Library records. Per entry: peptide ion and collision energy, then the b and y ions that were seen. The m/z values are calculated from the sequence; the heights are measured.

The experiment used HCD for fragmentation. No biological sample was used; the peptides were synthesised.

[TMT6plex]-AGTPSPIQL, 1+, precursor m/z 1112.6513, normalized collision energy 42
459.28 [999] <b3> | 358.23 [919] <b2> | 301.21 [589] <b1> | 643.36 [270] <b5> | 260.16 [130] <y2> | 470.30 [70] <y4> | 132.10 [30] <y1> | 853.50 [30] <b7> | 373.24 [20] <y3> | 556.33 [20] <b4>
557.33 [10] <y5> | 654.38 [10] <y6>

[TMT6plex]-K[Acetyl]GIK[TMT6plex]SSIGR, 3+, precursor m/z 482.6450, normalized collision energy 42
175.12 [999] <y1> | 551.36 [889] <b6^2+> | 400.28 [500] <b1> | 523.83 [490] <y8^2+> | 464.32 [450] <b4^2+> | 457.30 [410] <b2> | 507.84 [390] <b5^2+> | 519.29 [270] <y5> | 570.38 [260] <b3> | 232.14 [180] <y2>
432.26 [150] <y4> | 1046.65 [130] <y8> | 607.90 [120] <b7^2+> | 345.22 [110] <y3> | 876.55 [80] <y6> | 438.78 [70] <y6^2+> | 200.64 [40] <b1^2+> | 495.32 [30] <y7^2+>

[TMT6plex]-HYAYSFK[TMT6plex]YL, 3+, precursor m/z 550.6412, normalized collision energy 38
367.23 [999] <b1> | 601.33 [839] <b3> | 530.29 [519] <b2> | 265.65 [450] <b2^2+> | 301.17 [440] <b3^2+> | 652.42 [330] <y3> | 678.38 [220] <b7^2+> | 886.52 [210] <y5> | 799.49 [200] <y4> | 295.17 [160] <y2>
764.39 [140] <b4> | 426.22 [100] <b5^2+> | 851.42 [90] <b5> | 382.70 [60] <b4^2+> | 1049.59 [50] <y6> | 132.10 [40] <y1> | 184.12 [40] <b1^2+>

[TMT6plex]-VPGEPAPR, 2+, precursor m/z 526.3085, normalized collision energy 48
440.26 [999] <y4> | 329.24 [728] <b1> | 723.38 [354] <y7> | 612.36 [333] <b4> | 175.12 [291] <y1> | 272.17 [260] <y2> | 483.31 [125] <b3> | 626.33 [52] <y6> | 343.21 [31] <y3> | 709.41 [21] <b5>
780.45 [21] <b6> | 426.29 [10] <b2> | 569.30 [10] <y5>

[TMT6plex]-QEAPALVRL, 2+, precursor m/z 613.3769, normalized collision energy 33
547.83 [999] <b8^2+> | 487.27 [689] <b2> | 839.48 [649] <b6> | 558.31 [539] <b3> | 726.40 [539] <b5> | 739.48 [539] <y7> | 358.23 [410] <b1> | 868.53 [410] <y8> | 668.45 [350] <y6> | 938.55 [210] <b7>
370.24 [120] <y7^2+> | 288.20 [70] <y2> | 500.36 [40] <y4>

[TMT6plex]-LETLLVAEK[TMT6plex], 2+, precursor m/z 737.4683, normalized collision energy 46
573.34 [999] <b3> | 472.30 [899] <b2> | 686.43 [739] <b4> | 343.25 [529] <b1> | 799.51 [410] <b5> | 376.28 [390] <y1> | 576.36 [300] <y3> | 505.32 [190] <y2> | 675.42 [180] <y4> | 898.58 [100] <b6>
788.51 [80] <y5> | 901.59 [30] <y6> | 969.62 [20] <b7> | 1002.64 [20] <y7> | 1131.68 [10] <y8>

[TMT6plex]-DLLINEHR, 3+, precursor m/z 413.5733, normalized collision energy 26
571.37 [999] <b3> | 555.26 [719] <y4> | 458.28 [599] <b2> | 312.18 [180] <y2> | 668.35 [170] <y5> | 441.22 [130] <y3> | 684.45 [100] <b4> | 278.14 [80] <y4^2+> | 334.68 [80] <y5^2+> | 345.20 [80] <b1>
175.12 [70] <y1> | 156.59 [30] <y2^2+> | 798.49 [20] <b5> | 927.53 [10] <b6>

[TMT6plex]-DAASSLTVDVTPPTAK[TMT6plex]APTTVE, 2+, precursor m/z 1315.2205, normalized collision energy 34
1089.56 [999] <b9> | 1340.76 [889] <y11> | 1289.68 [509] <b11> | 774.42 [460] <b6> | 875.47 [460] <b7> | 1042.59 [460] <b17^2+> | 1007.07 [420] <b16^2+> | 1188.63 [400] <b10> | 661.34 [380] <b5> | 974.54 [360] <b8>
487.27 [350] <b3> | 345.20 [320] <b1> | 574.30 [320] <b4> | 416.23 [200] <b2> | 1441.81 [130] <y12> | 1655.91 [130] <y14> | 1540.88 [100] <y13> | 670.88 [90] <y11^2+> | 1192.16 [90] <b20^2+> | 1243.71 [90] <y10>
1141.64 [80] <b19^2+>

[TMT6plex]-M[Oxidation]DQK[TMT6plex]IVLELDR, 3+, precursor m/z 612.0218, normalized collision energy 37
175.12 [999] <y1> | 671.92 [669] <y9^2+> | 729.43 [270] <y10^2+> | 403.23 [230] <y3> | 716.42 [140] <b8^2+> | 744.43 [130] <y6> | 830.47 [130] <b10^2+> | 645.36 [120] <y5> | 595.35 [110] <b6^2+> | 489.28 [100] <b4^2+>
545.82 [90] <b5^2+> | 492.23 [80] <b2> | 857.51 [80] <y7> | 651.90 [60] <b7^2+> | 607.89 [50] <y8^2+> | 532.27 [40] <y4> | 290.15 [20] <y2> | 620.29 [20] <b3> | 772.96 [20] <b9^2+>